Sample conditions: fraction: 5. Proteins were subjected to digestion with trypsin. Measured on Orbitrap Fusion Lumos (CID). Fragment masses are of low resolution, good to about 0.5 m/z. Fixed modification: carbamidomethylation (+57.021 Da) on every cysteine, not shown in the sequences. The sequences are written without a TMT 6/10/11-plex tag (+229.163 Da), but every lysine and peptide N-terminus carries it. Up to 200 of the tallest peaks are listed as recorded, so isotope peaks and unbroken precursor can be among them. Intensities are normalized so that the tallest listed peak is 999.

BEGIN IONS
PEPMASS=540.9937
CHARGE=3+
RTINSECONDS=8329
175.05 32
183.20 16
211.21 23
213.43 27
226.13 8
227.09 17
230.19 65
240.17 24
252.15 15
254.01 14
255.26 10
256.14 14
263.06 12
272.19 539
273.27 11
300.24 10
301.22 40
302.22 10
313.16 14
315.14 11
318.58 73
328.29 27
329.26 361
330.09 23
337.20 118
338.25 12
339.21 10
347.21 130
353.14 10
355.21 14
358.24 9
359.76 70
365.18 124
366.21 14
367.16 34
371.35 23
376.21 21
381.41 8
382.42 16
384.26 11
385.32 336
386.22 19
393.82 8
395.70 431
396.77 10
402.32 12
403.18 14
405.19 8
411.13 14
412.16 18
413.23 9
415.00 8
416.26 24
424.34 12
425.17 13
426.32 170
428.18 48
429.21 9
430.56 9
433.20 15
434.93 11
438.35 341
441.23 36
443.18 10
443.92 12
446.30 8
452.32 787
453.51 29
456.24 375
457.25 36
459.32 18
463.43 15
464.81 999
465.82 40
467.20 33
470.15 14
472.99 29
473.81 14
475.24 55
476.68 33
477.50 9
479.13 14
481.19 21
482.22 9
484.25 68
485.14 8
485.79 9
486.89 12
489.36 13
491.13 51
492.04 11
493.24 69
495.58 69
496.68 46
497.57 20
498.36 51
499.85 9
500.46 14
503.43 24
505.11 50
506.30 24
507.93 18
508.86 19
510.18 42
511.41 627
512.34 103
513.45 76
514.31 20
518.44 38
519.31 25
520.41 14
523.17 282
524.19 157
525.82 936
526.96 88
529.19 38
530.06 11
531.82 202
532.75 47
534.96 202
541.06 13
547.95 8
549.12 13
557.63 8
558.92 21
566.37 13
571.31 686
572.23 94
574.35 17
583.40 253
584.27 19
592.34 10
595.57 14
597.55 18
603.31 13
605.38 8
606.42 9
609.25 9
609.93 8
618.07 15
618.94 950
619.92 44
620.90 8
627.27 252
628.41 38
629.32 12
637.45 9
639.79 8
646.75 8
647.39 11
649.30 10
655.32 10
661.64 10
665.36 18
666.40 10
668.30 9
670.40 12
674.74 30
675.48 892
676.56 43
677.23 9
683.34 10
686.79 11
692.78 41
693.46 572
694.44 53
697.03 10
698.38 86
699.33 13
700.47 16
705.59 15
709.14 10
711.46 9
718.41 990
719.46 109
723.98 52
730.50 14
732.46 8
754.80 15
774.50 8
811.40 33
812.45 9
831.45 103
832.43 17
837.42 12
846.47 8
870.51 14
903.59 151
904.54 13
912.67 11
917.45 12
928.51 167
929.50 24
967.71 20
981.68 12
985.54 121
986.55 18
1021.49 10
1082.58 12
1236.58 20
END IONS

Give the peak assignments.
175.05: y1 +R, 272.19: y2 +P, 385.32: y3 +L, 456.24: y4 +A, 571.31: y5 +D, 718.41: y6 +F, 359.76: y6 2+, 831.45: y7 +L, 416.26: y7 2+, 928.51: y8 +P, 464.81: y8 2+, 985.54: y9 +G, 493.24: y9 2+, 329.26: b1 +V, 426.32: b2 +P, 693.46: b5 +LPG, 347.21: b5 2+, 395.70: b6 2+ +P, 903.59: b7 +L, 452.32: b7 2+, 525.82: b8 2+ +F, 583.40: b9 2+ +D, 618.94: b10 2+ +A, 723.98: b12 2+ +LP, 438.35: y4-H2O, 301.22: a1, 511.41: a3, 675.48: b11 2+ or b5-H2O, 534.96: prec-H2O 3+, 386.22: y3 isotope, 457.25: y4 isotope, 572.23: y5 isotope, 694.44: b5 isotope, 719.46: y6 isotope, 832.43: y7 isotope, 904.54: b7 isotope, 929.50: y8 isotope, 986.55: y9 isotope

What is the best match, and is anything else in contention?
VPLPGPLFDALPR
Confidence: almost certain, 99%